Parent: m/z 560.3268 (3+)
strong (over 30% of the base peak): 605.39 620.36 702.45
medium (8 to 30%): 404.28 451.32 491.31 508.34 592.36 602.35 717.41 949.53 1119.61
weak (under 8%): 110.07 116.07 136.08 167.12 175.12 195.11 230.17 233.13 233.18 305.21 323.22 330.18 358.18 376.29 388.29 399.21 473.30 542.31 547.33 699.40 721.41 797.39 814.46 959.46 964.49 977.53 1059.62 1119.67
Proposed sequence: [+304.2071]-VSEPPYPPGK[+304.2071] - 99%
Mods: a TMTpro tag on the N-terminus and a TMTpro tag on K10
Formula: C66[13C]14H125N13[15N]4O21
Theoretical neutral mass: 1677.9587 Da
Precursor mass error: -0.1 ppm
Share of listed intensity explained: 85%
Bond coverage: 9 of 9
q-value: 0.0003
From protein: Titin (TTN, A0A9F5I8Y1)
Measured neutral mass: 1677.959 Da
Fragment matches: y3 at 605.39, b3 at 620.36, y4 at 702.45, y2 at 508.34, b1 at 404.28, b4 at 717.41, b3-18 at 602.35, b2 at 491.31, y1 at 451.32, a3 at 592.36, a6 at 949.53, b6 at 977.53, cleaved tag at 305.21, imm. Y at 136.08, a1 at 376.29, b4-18 at 699.40, b2-18 at 473.30, PPY internal at 358.18, PP internal at 195.11, b5 at 814.46, PP-28 internal at 167.12, y7 at 1059.62

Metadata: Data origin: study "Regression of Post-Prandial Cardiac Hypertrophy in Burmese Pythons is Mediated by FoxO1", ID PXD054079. The sample comes from Python bivittatus. Conditions of this sample: material: heart ventricle tissue; mixed: pooled feeding timepoints (TMT multiplex). The digesting enzyme was trypsin. Acquisition instrument: Q Exactive HF-X. Processing: isotope clusters collapsed and converted to charge 1; other peaks left as measured.